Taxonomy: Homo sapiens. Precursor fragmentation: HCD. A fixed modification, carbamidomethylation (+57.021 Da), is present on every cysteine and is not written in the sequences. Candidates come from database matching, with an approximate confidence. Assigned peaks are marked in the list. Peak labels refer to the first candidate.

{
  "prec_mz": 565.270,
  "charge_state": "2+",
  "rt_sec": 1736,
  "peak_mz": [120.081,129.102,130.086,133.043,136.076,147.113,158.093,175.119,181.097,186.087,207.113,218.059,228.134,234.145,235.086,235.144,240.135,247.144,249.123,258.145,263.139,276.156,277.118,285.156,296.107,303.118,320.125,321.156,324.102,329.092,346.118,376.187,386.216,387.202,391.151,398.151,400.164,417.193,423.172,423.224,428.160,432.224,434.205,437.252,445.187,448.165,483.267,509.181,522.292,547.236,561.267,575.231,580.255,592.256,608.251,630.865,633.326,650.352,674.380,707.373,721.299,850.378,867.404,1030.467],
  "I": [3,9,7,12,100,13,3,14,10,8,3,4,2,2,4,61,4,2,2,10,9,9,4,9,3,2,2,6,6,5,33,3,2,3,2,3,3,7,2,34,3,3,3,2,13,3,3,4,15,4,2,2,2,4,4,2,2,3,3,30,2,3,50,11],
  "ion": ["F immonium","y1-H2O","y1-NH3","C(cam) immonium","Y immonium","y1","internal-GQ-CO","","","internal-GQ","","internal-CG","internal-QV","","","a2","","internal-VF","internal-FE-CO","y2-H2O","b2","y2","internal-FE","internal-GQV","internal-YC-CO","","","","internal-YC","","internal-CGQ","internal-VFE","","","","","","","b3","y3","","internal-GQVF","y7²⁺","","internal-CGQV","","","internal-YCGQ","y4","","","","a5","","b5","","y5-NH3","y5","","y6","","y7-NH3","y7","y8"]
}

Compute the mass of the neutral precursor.
Evaluating 2 × (m/z − 1.00728) gives 1128.525 Da.

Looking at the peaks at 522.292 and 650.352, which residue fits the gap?
The spacing of 128.060 matches glutamine (Q), whose residue mass is 128.059.

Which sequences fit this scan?
VYCGQVFEK - confident, 99%

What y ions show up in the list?
y1, y2, y3, y4, y5, y6, y7 and y8.

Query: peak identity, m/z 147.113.
The identity of the m/z 147.113 peak is y1: the last residue (K), charge 1+.

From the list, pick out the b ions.
b2, b3 and b5.